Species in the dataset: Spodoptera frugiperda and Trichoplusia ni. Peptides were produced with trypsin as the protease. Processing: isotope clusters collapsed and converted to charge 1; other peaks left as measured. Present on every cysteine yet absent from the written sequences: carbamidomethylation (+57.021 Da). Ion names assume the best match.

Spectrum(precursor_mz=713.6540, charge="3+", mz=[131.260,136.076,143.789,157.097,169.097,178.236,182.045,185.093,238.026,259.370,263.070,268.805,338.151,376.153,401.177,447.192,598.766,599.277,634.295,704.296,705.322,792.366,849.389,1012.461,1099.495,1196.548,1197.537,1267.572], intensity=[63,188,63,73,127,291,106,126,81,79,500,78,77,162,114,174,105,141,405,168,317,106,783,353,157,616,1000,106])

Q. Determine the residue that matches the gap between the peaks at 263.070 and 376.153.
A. The spacing comes out at 113.083. That corresponds to leucine or isoleucine (L/I), residue mass 113.084.

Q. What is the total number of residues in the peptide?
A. Length: 20 residues.

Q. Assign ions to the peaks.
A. 849.389 [y8+], 1196.548 [y11+], 263.070 [b2+], 634.295 [y5+], 1012.461 [y9+], 705.322 [y6+], 136.076 [Imm-Y], 447.192 [b4+], 704.296 [b6+], 376.153 [b3+], 1099.495 [y10+], 169.097 [int. PA], 185.093 [int. PS], 1267.572 [y12+], 792.366 [y7+], 598.766 [y11++], 157.097 [int. PS-CO]

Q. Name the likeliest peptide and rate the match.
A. DM[+15.9949]LAEQPAAPSYGSAAQMER
Estimated confidence: very strong
Other candidates: n/a

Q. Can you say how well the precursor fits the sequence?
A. Error -0.3 ppm vs. calculated m/z 713.6542.

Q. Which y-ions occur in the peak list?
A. y5, y6, y7, y8, y9, y10, y11 and y12.